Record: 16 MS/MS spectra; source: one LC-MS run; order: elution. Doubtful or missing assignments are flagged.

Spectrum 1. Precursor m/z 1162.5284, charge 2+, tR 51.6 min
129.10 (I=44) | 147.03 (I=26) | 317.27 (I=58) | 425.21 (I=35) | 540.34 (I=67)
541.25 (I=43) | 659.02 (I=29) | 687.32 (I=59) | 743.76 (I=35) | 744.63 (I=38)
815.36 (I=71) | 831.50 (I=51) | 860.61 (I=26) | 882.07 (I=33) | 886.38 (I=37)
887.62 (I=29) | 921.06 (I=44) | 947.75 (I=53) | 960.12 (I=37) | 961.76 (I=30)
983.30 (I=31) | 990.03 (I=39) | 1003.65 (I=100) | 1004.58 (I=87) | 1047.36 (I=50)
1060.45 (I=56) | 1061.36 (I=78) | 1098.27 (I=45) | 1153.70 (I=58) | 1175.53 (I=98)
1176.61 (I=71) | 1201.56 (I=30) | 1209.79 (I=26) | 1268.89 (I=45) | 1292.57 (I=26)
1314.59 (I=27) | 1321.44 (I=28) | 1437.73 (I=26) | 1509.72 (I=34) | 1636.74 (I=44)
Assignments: 147.03 = y1 +K | 317.27 = y3 +LG | 831.50 = y7 | 1003.65 = y9 +GD | 1175.53 = y11 +GD | 1437.73 = y13 +FD | 1636.74 = y16 +GAA | 425.21 = b4 | 540.34 = b5 +D | 687.32 = b6 +F | 815.36 = b8 +GA | 886.38 = b9 +A | 882.07 = b17(2+) | 1060.45 = b20(2+) +MIL | 129.10 = y1-H2O | 1292.57 = a13 | 1176.61 = y11+i
Sequences that fit: {"TGEHDFGAAFDGDGDRNMILGK isolated at M+1": "99%"}
Precursor neutral mass: 2323.042 Da (M+1 peak)

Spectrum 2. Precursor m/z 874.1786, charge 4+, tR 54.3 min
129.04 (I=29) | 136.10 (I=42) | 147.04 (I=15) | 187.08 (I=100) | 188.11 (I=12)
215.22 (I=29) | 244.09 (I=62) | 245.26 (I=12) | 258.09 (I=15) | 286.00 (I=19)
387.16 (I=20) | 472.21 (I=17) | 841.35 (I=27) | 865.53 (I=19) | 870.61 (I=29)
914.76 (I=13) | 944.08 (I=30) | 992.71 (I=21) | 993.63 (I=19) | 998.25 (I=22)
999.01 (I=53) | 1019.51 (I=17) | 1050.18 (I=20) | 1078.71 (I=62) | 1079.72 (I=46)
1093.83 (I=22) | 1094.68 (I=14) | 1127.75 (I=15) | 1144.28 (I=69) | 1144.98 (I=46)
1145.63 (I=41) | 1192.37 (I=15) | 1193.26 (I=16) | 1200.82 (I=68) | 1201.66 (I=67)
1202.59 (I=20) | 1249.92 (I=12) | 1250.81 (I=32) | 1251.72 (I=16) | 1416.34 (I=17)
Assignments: 147.04 = y1 +K | 1050.18 = y18(2+) | 1078.71 = y19(2+) +G | 1144.28 = y20(2+) +M | 1200.82 = y21(2+) +I | 944.08 = y25(3+) | 998.25 = y26(3+) +Y | 215.22 = b2 +TL | 387.16 = b4 +DG | 865.53 = b8 | 129.04 = y1-H2O | 258.09 = y2-H2O | 187.08 = a2 | 136.10 = imm Y
Sequences that fit: {"TLDGIYSDQVIMGNSHTLVVARDETEQDKEK isolated at M+2": "65%", "TLDGIYSDQVIMGN[Deamidated]SHTLVVARDETEQDKEK isolated at M+1": "20%", "TLDGIYSDQ[Deamidated]VIMGNSHTLVVARDETEQDKEK isolated at M+1": "5%"}
The 1 Da shift has two readings: isotope or deamidation.
Precursor neutral mass: 3492.685 Da (M+2 peak)

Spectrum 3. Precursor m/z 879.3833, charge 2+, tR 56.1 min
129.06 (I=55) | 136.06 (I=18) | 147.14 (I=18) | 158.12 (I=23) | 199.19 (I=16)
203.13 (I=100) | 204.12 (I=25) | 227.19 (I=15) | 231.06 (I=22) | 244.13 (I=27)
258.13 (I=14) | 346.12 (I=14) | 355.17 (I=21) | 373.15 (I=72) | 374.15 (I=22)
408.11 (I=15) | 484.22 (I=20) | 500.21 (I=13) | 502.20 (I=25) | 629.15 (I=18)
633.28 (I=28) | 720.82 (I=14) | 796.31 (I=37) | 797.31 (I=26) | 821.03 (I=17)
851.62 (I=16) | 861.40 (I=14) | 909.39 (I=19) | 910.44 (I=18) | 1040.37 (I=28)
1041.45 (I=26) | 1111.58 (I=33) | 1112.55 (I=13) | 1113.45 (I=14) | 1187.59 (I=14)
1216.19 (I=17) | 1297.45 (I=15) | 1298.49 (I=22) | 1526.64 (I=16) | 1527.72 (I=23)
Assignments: 147.14 = y1 +K | 373.15 = y3 +PE | 502.20 = y4 +E | 633.28 = y5 +M | 796.31 = y6 +Y | 909.39 = y7 +I | 1040.37 = y8 +M | 1111.58 = y9 +A | 1297.45 = y11 +GE | 1526.64 = y13 +DN | 231.06 = b2 +MV | 346.12 = b3 +D | 129.06 = y1-H2O | 258.13 = y2-H2O | 355.17 = y3-H2O | 484.22 = y4-H2O | 500.21 = b5-NH3 | 629.15 = b6-NH3 | 203.13 = a2 | 136.06 = imm Y | 374.15 = y3+i | 1112.55 = y9+i
Sequences that fit: {"MVDNGEAMIYMEPEK isolated at M+1": "98%"}
Precursor neutral mass: 1756.752 Da (M+1 peak)

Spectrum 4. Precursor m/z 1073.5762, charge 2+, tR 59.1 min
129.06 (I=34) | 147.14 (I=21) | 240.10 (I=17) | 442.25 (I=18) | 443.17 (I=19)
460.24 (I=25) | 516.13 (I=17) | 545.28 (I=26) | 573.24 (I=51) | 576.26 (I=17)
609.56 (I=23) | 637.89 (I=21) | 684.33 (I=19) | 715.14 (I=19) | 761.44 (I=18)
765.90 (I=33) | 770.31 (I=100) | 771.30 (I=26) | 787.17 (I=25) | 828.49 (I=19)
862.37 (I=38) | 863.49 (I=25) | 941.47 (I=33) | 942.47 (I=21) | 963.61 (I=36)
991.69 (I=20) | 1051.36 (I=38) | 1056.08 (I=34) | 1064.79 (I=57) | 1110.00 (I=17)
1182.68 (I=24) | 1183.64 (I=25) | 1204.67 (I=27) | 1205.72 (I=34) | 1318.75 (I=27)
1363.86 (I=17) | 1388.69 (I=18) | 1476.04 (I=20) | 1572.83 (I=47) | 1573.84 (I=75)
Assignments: 147.14 = y1 +K | 576.26 = y5 | 761.44 = y8 +GGA | 862.37 = y9 +T | 963.61 = y10 +T | 1204.67 = y12 +LQ | 1388.69 = y14 +AI | 1572.83 = y16 +PS | 787.17 = y16(2+) | 460.24 = b4 | 573.24 = b5 +L | 828.49 = b8 +PSA | 941.47 = b9 +I | 1182.68 = b11 +LQ | 129.06 = y1-H2O | 240.10 = b2-H2O | 442.25 = b4-H2O | 443.17 = b4-NH3 | 545.28 = a5 | 863.49 = y9+i | 942.47 = b9+i
Sequences that fit: {"KESDLPSAILQTTGGASQLTK isolated at M+1": "99%"}
Precursor neutral mass: 2145.138 Da (M+1 peak)

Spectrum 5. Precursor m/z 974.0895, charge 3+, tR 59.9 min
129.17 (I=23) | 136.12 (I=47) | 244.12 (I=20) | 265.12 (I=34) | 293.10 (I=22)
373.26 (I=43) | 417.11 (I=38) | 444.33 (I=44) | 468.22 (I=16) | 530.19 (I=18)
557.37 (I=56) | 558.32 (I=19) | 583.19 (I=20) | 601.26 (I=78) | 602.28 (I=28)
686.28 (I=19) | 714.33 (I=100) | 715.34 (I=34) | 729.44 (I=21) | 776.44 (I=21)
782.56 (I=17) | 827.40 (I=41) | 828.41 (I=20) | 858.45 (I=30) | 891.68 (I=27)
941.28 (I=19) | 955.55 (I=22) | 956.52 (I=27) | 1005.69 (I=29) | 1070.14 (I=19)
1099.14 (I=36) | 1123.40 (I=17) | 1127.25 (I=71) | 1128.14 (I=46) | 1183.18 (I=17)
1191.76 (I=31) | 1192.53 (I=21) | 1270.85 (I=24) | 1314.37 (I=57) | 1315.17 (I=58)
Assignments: 444.33 = y3 +LRR | 776.44 = y7 | 782.56 = y15(2+) | 941.28 = y18(2+) +VSM | 1005.69 = y19(2+) +E | 1070.14 = y20(2+) +E | 1127.25 = y22(2+) +GG | 1191.76 = y23(2+) +E | 1270.85 = y25(2+) +GT | 1314.37 = y26(2+) +S | 293.10 = b2 +YE | 557.37 = y4-H2O | 265.12 = a2 | 891.68 = y17(2+) or y8 | 136.12 = imm Y | 558.32 = y4-H2O+i
Sequences that fit: {"YESGTEGGEEVSMGGVEWSGDGSGMLRR isolated at M+1": "90%"}
Precursor neutral mass: 2919.247 Da (M+1 peak)

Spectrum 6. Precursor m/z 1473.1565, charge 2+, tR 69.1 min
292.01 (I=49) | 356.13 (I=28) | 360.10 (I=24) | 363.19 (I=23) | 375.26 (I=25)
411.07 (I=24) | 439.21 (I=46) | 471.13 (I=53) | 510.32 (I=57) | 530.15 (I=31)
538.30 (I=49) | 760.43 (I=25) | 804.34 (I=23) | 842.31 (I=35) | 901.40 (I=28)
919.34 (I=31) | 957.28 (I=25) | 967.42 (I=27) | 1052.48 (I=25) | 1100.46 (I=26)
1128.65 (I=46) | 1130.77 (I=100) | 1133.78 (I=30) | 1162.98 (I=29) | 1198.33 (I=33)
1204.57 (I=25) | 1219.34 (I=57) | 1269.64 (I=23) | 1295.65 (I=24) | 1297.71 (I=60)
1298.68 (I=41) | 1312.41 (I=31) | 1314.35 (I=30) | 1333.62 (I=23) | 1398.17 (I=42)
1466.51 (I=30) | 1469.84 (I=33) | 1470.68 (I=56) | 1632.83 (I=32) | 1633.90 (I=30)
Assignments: 842.31 = y7 | 957.28 = y8 +D | 1312.41 = y11 +PEE | 292.01 = b3 +YGA | 439.21 = b4 +F | 538.30 = b5 +V | 1297.71 = b12 | 1469.84 = b14 +GD | 1632.83 = b15 +Y | 1052.48 = b19(2+) | 1133.78 = b20(2+) +Y | 1333.62 = b24(2+) | 1398.17 = b25(2+) +E | 411.07 = a4 | 510.32 = a5 | 1269.64 = a12 | 1298.68 = b12+i | 1633.90 = b15+i
Sequences that fit: {"YGAFVKPQHVAVGDYPEEDYGLDDEM isolated at M+1": "85%", "YGAFVKPQ[Deamidated]HVAVGDYPEEDYGLDDEM": "5%"}
The 1 Da shift has two readings: isotope or deamidation.
Precursor neutral mass: 2944.298 Da (M+1 peak)

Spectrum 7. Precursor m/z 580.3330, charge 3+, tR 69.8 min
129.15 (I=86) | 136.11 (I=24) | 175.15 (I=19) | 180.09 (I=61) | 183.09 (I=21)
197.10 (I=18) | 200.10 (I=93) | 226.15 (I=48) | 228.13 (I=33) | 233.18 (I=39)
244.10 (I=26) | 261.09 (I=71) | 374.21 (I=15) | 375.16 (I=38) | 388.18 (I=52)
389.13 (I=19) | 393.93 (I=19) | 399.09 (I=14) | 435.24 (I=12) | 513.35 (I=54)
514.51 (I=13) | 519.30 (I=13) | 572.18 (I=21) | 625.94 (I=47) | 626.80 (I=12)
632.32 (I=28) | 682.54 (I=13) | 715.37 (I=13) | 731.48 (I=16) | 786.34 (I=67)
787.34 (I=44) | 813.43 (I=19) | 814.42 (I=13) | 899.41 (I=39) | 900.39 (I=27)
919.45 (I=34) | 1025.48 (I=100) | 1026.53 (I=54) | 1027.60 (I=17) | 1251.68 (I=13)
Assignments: 175.15 = y1 +R | 435.24 = y3 +LF | 572.18 = y4 +H | 813.43 = y6 +IQ | 1025.48 = y8 +PD | 513.35 = y8(2+) | 625.94 = y10(2+) +PK | 682.54 = y11(2+) +I | 228.13 = b2 +NL | 375.16 = b3 +F | 200.10 = a2 | 1026.53 = y8+i
Sequences that fit: {"NLFIPKPDIQHLFR isolated at M+1": "99%"}
Precursor neutral mass: 1737.977 Da (M+1 peak)

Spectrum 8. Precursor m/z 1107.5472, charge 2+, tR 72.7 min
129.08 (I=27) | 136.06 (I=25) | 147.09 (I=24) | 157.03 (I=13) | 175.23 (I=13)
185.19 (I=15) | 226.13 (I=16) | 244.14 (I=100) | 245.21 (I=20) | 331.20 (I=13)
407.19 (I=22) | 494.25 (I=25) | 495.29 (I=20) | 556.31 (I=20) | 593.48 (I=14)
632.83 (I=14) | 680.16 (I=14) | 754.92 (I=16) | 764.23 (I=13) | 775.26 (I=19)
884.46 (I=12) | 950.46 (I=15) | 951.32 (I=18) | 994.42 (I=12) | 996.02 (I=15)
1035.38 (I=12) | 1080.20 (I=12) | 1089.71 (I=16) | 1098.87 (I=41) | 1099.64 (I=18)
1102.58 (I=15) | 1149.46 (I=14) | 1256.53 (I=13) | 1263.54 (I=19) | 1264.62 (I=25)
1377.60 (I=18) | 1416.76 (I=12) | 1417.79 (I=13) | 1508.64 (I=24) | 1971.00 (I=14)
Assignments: 147.09 = y1 +K | 244.14 = y2 +P | 407.19 = y3 +Y | 494.25 = y4 +S | 593.48 = y5 +V | 185.19 = b2 +AL | 1263.54 = b11 | 129.08 = y1-H2O | 226.13 = y2-H2O | 157.03 = a2 | 950.46 = y8 or y16(2+) | 1098.87 = parent-NH3(2+) | 136.06 = imm Y
Sequences that fit: {"ALESFEAREDDLMLVSYPK isolated at M+1": "90%"}
Precursor neutral mass: 2213.080 Da (M+1 peak)

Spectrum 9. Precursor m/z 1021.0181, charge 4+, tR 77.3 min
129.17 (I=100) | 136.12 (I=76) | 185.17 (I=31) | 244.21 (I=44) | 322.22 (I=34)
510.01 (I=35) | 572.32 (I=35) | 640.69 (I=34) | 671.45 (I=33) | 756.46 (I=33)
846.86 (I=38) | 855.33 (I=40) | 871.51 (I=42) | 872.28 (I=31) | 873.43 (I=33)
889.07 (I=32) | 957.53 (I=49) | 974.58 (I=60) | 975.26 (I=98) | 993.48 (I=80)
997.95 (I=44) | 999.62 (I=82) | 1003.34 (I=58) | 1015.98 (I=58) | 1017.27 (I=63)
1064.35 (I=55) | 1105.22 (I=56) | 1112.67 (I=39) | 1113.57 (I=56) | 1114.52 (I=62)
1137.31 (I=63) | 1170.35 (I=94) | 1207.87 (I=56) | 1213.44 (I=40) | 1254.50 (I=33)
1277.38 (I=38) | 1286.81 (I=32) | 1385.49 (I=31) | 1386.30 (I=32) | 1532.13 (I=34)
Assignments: 756.46 = y6 | 871.51 = y7 +D | 999.62 = y8 +K | 1112.67 = y9 +L | 1277.38 = y21(2+) | 1385.49 = y23(2+) +SE | 185.17 = b2 +LA | 322.22 = b3 +H | 572.32 = b5 +HL | 671.45 = b6 +V | 510.01 = b9(2+) +ALY | 957.53 = b16(2+) | 1015.98 = parent-H2O(4+) | 136.12 = imm Y
Sequences that fit: {"LAHHLVALYYQSEEQMKEEHLDMAVLKDYIAYAR isolated at M+3": "90%"}
Precursor neutral mass: 4080.043 Da (M+3 peak)

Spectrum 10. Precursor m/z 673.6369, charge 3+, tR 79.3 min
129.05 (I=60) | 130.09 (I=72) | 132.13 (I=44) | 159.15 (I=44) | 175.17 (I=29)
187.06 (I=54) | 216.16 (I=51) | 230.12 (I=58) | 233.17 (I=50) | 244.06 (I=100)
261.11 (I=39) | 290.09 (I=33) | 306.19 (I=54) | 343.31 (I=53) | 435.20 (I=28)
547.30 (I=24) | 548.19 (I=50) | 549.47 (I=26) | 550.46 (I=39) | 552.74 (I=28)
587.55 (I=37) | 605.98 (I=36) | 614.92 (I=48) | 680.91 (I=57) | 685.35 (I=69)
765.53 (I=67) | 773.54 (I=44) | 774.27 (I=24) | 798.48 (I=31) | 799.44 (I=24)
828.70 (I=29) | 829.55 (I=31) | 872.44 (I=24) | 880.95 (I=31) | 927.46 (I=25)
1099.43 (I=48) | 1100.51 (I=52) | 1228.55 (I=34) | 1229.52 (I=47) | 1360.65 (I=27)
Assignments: 175.17 = y1 +R | 306.19 = y2 +M | 435.20 = y3 +E | 548.19 = y4 +L | 685.35 = y5 +H | 343.31 = y5(2+) | 798.48 = y6 +L | 927.46 = y7 +E | 1099.43 = y9 +GD | 550.46 = y9(2+) | 1228.55 = y10 +E | 614.92 = y10(2+) | 773.54 = y12(2+) +WM | 244.06 = b2 +GW | 552.74 = y13-H2O(3+) | 216.16 = a2 | 828.70 = y13-H2O(2+) or y13-NH3(2+) | 159.15 = imm W
Sequences that fit: {"GWTQWMEGDELHLEMR isolated at M+1": "99%"}
Precursor neutral mass: 2017.889 Da (M+1 peak)

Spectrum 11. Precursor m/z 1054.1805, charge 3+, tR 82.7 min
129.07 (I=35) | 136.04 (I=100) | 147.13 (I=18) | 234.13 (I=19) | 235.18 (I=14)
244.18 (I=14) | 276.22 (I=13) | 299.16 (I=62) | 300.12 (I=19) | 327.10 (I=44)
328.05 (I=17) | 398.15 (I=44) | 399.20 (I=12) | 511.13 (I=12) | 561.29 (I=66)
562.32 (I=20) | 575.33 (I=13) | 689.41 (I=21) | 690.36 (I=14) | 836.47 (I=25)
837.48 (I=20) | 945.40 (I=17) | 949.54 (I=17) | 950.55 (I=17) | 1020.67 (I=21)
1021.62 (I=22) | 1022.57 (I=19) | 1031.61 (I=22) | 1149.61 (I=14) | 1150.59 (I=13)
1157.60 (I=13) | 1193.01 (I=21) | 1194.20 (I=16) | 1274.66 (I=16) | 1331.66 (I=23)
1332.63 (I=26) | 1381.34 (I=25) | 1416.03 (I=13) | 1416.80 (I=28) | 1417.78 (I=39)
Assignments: 147.13 = y1 +K | 234.13 = y2 +S | 561.29 = y5 +PVM | 689.41 = y6 +K | 836.47 = y7 +F | 949.54 = y8 +I | 1020.67 = y9 +A | 1149.61 = y10 +E | 575.33 = y10(2+) | 1193.01 = y21(2+) | 1416.03 = y25(2+) | 327.10 = b2 +YY | 398.15 = b3 +A | 129.07 = y1-H2O | 299.16 = a2 | 136.04 = imm Y | 399.20 = b3+i | 562.32 = y5+i | 1150.59 = y10+i
Sequences that fit: {"YYAVNYALRDGIDDESYEAIFKPVMSK isolated at M+3": "80%", "YYAVN[Deamidated]YALRDGIDDESYEAIFKPVMSK isolated at M+2": "5%"}
The 1 Da shift has two readings: isotope or deamidation.
Precursor neutral mass: 3159.520 Da (M+3 peak)

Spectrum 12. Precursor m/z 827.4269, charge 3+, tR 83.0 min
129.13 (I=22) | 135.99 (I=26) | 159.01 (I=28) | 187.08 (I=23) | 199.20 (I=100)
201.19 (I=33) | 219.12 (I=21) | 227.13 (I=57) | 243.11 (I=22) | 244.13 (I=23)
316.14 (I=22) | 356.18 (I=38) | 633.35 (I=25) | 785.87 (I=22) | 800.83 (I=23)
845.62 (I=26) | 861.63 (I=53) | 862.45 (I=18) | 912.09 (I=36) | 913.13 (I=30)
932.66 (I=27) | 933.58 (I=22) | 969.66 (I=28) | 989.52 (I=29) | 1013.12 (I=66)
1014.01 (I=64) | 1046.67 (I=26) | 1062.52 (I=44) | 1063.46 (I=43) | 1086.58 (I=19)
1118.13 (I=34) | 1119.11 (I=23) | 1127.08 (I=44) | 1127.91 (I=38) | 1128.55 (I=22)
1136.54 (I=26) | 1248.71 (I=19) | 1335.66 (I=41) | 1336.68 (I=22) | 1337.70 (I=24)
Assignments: 633.35 = y5 | 989.52 = y8 +KEV | 1046.67 = y9 +G | 1248.71 = y11 +SD | 1335.66 = y12 +S | 861.63 = y16(2+) | 912.09 = y17(2+) +T | 969.66 = y18(2+) +D | 1013.12 = y19(2+) +S | 1062.52 = y20(2+) +V | 1127.08 = y21(2+) +E | 227.13 = b2 +II | 356.18 = b3 +E | 1118.13 = y21-H2O(2+) | 800.83 = b16-H2O(2+) | 199.20 = a2 | 1336.68 = y12+i
Sequences that fit: {"IIEVSDTGDTLSSDGKEVLTMLR isolated at M+1": "99%"}
Precursor neutral mass: 2479.259 Da (M+1 peak)

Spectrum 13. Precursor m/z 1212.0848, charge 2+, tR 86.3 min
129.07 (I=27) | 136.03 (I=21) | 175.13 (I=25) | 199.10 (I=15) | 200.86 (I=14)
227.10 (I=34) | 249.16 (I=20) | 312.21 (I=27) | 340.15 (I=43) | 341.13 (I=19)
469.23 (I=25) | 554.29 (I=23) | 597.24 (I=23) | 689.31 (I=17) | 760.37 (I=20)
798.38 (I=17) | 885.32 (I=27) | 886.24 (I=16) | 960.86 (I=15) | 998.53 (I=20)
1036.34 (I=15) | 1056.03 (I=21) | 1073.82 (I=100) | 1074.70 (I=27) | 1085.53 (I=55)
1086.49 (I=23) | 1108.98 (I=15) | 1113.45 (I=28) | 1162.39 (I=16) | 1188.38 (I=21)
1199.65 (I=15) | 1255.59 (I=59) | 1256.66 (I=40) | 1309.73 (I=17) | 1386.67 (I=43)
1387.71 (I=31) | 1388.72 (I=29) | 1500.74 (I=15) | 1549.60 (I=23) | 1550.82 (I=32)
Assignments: 175.13 = y1 +R | 312.21 = y2 +H | 554.29 = y4 +EI | 798.38 = y6 +ED | 885.32 = y7 +S | 998.53 = y8 +L | 1085.53 = y9 +S | 1255.59 = y11 +GL | 1386.67 = y12 +M | 1549.60 = y13 +Y | 1073.82 = y18(2+) | 249.16 = a2 | 136.03 = imm Y | 886.24 = y7+i | 1086.49 = y9+i | 1256.66 = y11+i | 1387.71 = y12+i
Sequences that fit: {"LYPELEQYMGLSLSEDEIHR isolated at M+1": "99%"}
Precursor neutral mass: 2422.155 Da (M+1 peak)

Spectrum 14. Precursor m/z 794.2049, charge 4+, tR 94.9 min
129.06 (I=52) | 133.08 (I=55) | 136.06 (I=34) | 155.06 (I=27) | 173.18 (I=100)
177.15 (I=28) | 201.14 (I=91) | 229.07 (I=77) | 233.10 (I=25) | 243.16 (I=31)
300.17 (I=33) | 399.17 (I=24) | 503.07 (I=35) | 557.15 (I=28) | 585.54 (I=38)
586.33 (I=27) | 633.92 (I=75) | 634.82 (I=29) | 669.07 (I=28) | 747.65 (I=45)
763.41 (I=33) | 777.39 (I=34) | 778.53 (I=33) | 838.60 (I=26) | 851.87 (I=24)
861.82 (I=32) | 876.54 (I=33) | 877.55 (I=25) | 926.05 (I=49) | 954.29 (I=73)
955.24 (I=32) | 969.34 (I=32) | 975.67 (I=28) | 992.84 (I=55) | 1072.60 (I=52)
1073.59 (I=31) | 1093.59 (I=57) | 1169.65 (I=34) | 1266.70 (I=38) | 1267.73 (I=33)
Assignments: 777.39 = y7 | 876.54 = y8 +V | 975.67 = y9 +V | 1072.60 = y10 +P | 1169.65 = y11 +P | 585.54 = y11(2+) | 1266.70 = y12 +P | 633.92 = y12(2+) | 229.07 = b2 +VE | 300.17 = b3 +A | 399.17 = b4 +V | 861.82 = b16(2+) | 954.29 = b18(2+) +LA | 129.06 = y1-H2O | 838.60 = y16-H2O(2+) | 201.14 = a2 | 1073.59 = y10+i | 1267.73 = y12+i
Sequences that fit: {"VEAVVTRPDQVSVVKDLAPPPVVVLSLSMK isolated at M+1": "90%"}
Precursor neutral mass: 3172.790 Da (M+1 peak)

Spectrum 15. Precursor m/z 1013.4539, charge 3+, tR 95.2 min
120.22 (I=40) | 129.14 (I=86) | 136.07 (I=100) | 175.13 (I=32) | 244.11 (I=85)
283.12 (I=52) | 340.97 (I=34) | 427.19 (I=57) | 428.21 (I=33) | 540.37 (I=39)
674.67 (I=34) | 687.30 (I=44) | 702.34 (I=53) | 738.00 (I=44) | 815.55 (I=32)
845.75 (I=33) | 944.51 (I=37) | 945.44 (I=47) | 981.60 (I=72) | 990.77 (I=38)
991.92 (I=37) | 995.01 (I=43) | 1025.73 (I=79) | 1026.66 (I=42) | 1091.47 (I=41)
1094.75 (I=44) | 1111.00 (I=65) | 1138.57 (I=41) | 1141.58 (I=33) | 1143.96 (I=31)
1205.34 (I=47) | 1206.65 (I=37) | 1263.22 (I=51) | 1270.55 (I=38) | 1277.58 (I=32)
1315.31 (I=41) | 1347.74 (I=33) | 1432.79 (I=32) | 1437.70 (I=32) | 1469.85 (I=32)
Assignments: 175.13 = y1 +R | 427.19 = y3 +HD | 540.37 = y4 +L | 687.30 = y5 +F | 815.55 = y6 +Q | 944.51 = y7 +E | 1091.47 = y8 +F | 1205.34 = y9 +N | 1347.74 = y11 +AA | 1111.00 = y19(2+) | 1315.31 = b12 | 845.75 = b15(2+) +IM[Oxidation]D | 120.22 = imm F
Sequences that fit: {"FTLDCTHPVEDGIM[Oxidation]DAANFEQFLHDR isolated at M+1": "80%", "FTLDCTHPVEDGIM[Oxidation]DAAN[Deamidated]FEQFLHDR": "10%"}
The 1 Da shift has two readings: isotope or deamidation.
Precursor neutral mass: 3037.340 Da (M+1 peak)

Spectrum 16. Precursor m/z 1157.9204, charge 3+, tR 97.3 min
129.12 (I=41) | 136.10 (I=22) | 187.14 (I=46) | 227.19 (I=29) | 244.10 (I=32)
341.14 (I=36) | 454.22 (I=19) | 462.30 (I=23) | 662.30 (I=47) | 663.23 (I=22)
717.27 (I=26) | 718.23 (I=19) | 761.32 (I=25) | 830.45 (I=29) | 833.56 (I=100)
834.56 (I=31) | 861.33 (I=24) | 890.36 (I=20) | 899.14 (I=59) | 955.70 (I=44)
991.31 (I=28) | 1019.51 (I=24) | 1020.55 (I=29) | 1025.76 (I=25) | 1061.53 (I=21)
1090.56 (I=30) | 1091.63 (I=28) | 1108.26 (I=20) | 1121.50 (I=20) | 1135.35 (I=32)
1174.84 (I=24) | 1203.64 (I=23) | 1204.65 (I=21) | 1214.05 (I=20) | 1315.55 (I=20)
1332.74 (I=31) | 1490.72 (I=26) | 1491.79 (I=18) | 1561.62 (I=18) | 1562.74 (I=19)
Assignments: 462.30 = y5 | 662.30 = y7 +SL | 761.32 = y8 +V | 1019.51 = y10 +EE | 1090.56 = y11 +A | 1203.64 = y12 +L | 1332.74 = y13 +E | 1490.72 = y15 +SA | 833.56 = b16(2+) | 899.14 = b17(2+) +M | 955.70 = b18(2+) +L | 991.31 = b19(2+) +A | 861.33 = b25(3+) | 129.12 = y1-H2O | 1315.55 = y13-NH3 | 454.22 = b5-NH3 | 227.19 = b5-H2O(2+) | 1025.76 = b20-H2O(2+) | 187.14 = a2 | 244.10 = a3 | 663.23 = y7+i | 1204.65 = y12+i | 1491.79 = y15+i
Sequences that fit: {"TIGAKPVAHIDQFTADMLASAELAEEVSLNGSGK isolated at M+1": "90%"}
Precursor neutral mass: 3470.739 Da (M+1 peak)

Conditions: The sample under study is from Xenopus laevis. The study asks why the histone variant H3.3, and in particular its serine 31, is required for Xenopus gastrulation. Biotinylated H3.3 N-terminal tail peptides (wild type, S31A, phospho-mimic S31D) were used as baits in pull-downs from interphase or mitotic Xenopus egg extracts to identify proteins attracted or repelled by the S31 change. Experimental condition: material: egg extract; extract: biotinylated H3.3 N-terminal tail peptide pull-down, streptavidin beads. Protease: trypsin. Acquired on Orbitrap Fusion with HCD. Fragments were measured at unit resolution, so match them within 0.5 m/z.